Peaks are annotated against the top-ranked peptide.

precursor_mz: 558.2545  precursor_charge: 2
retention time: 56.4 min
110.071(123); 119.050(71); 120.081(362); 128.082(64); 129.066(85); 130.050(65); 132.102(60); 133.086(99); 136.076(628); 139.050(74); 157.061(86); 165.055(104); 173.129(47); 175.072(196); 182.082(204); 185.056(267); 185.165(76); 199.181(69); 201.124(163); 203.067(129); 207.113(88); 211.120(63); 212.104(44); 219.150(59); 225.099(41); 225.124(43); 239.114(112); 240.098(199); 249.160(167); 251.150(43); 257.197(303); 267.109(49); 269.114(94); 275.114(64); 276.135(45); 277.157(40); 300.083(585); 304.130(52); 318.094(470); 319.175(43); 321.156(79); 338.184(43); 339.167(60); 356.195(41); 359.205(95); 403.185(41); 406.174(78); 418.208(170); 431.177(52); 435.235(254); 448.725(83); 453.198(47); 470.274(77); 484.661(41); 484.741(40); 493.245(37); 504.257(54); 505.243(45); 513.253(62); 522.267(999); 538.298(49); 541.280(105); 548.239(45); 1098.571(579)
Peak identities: y1+ 182.082, y2+ 338.184, y3+ 435.235, y4+ 522.267, b2+ 203.067, b3+ 318.094, b4+ 431.177, y2-NH3+ 321.156, y3-NH3+ 418.208, y4-H2O+ 504.257, y4-NH3+ 505.243, b2-H2O+ 185.056, b3-H2O+ 300.083, a2+ 175.072, a4+ 403.185, int. LY-CO 249.160, int. LY 277.157, Y immonium 136.076
Best candidate: DSDLYSPRY
Confidence in the match: near certain
Modified residues: none
Formula: C49H70N12O18
Error: +1.2 ppm
Intensity explained: 51%
Protein's organism: Homo sapiens
Observed mass: 1114.494 Da
Order taken from the database: D1-S2

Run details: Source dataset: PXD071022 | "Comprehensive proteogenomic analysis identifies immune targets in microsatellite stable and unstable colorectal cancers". The biological source of the sample is Homo sapiens. The sample: material: primary tumor tissue (colon); clinical group: colorectal adenocarcinoma; extract: HLA class I peptides (W6/32 immunoprecipitation). These peptides were analyzed without prior protease digestion. The mass spectrometer was Orbitrap Ascend.